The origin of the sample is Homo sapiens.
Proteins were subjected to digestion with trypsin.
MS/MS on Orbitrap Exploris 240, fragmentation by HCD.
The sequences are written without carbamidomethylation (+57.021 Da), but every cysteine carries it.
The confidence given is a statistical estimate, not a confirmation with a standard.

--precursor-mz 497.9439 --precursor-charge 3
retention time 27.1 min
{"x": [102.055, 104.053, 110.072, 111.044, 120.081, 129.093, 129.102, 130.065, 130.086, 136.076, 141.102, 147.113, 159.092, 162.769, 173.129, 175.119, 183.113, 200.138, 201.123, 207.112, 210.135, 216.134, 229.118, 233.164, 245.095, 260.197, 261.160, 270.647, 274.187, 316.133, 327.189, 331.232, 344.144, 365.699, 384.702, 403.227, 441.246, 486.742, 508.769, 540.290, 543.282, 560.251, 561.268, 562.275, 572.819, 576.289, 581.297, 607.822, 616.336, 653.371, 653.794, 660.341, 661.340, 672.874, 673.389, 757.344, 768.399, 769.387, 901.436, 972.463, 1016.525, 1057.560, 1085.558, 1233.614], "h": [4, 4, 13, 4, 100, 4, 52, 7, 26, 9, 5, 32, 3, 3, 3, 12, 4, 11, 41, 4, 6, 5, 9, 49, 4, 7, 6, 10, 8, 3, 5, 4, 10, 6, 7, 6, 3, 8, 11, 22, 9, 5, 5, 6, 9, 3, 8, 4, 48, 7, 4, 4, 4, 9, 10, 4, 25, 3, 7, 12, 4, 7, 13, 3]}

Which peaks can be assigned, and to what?
y1 +K 147.113
y2 +L 260.197
y3 +A 331.232
y9 1016.525
y9++ 508.769
y10++ +K 572.819
y11++ +S 616.336
y12++ +L 672.874
b2 +FL 261.160
b10++ 581.297
y1-H2O 129.102
y1-NH3 130.086
a2 233.164
internal LS-CO 173.129
internal LS-H2O 183.113
internal KA 200.138
internal LS 201.123
internal SK 216.134
imm E 102.055
imm F 120.081

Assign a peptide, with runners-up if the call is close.
FLSKAEREAEALK
Conf.: 0.99

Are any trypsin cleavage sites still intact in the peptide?
Missed cleavage count: 2; located after K4 and R7.

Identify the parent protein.
Probable ATP-dependent RNA helicase DDX23 (DDX23, Q9BUQ8), residues 163 to 175.